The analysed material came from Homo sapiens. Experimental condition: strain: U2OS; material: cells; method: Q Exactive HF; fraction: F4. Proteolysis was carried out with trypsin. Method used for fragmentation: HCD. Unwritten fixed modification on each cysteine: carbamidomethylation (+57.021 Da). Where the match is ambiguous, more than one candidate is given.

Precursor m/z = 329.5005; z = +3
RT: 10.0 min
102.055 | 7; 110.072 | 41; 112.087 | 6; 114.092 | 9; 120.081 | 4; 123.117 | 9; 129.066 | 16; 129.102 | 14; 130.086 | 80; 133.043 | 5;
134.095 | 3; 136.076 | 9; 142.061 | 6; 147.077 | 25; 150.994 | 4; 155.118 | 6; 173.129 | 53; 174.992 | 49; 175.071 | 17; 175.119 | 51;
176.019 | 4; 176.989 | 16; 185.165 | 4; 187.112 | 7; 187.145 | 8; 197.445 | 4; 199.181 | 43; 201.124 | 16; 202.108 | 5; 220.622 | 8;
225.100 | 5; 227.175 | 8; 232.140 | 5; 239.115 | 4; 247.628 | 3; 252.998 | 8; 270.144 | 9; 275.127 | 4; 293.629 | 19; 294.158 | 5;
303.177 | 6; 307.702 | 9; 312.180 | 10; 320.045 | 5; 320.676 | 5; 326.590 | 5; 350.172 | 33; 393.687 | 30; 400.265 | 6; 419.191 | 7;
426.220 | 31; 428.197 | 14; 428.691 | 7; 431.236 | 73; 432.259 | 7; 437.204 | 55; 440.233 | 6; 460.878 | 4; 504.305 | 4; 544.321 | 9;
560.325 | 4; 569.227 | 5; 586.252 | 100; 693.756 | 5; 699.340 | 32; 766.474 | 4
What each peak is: 586.252 y4; 437.204 y7^2+; 173.129 a2; 175.119 y1; 110.072 Imm-H; 350.172 y5^2+; 699.340 y5; 426.220 y3; 393.687 y6^2+; 147.077 int(SS-CO); 293.629 y4^2+; 175.071 int(SS); 201.124 b2; 428.197 y7-H2O^2+; 312.180 y2; 270.144 b3-H2O; 428.691 y7-NH3^2+; 112.087 Imm-R-NH3; 569.227 y4-NH3; 133.043 Imm-C(cam)
Candidate: LSSLCNHR 0.99
Elemental formula: C39H67N15O13S | Monoisotopic mass: 985.4763 Da | Error: +3.4 ppm | Cleavages seen: 7 of 7 | Source protein: Zinc finger protein 669 (ZNF669, Q96BR6) | Location: 374-381 | Measured neutral mass: 985.480 Da | Order not shown by the fragments: none